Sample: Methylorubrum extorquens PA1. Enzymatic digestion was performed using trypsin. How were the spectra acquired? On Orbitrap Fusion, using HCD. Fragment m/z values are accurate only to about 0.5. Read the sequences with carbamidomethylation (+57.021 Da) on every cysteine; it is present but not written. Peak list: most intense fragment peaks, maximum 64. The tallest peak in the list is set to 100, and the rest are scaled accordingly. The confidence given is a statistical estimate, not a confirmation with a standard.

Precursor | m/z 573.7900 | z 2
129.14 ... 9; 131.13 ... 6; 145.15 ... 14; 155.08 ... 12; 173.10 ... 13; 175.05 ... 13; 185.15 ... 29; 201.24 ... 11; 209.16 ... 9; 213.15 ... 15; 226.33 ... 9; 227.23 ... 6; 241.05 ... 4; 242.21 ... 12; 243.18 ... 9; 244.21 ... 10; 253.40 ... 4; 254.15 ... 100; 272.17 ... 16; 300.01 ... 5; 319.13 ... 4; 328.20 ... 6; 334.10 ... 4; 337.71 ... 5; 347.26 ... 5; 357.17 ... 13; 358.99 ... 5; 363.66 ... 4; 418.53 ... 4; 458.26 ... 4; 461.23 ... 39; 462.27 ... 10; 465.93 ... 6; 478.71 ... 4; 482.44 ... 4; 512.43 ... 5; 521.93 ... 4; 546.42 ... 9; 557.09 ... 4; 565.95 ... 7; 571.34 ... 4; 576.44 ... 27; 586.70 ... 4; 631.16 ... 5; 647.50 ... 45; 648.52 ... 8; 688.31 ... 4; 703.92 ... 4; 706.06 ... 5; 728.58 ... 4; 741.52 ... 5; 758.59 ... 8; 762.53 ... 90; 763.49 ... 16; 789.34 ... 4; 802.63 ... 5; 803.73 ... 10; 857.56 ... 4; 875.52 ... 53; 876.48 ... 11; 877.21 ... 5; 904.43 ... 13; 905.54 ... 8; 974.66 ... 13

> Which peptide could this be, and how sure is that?
ATVLDADGTQR, 99%

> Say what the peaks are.
- a_2, 145.15
- b_2-18, 155.08
- b_2, 173.10
- y_1, 175.05
- a_3, 244.21
- b_3-18, 254.15
- b_3, 272.17
- y_4, 461.23
- y_4 isotope, 462.27
- b_5-18, 482.44
- b_6, 571.34
- y_5, 576.44
- y_6, 647.50
- y_6 isotope, 648.52
- y_7, 762.53
- y_7 isotope, 763.49
- y_8-18, 857.56
- y_8, 875.52
- y_8 isotope, 876.48
- y_9, 974.66

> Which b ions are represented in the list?
b2, b3 and b6.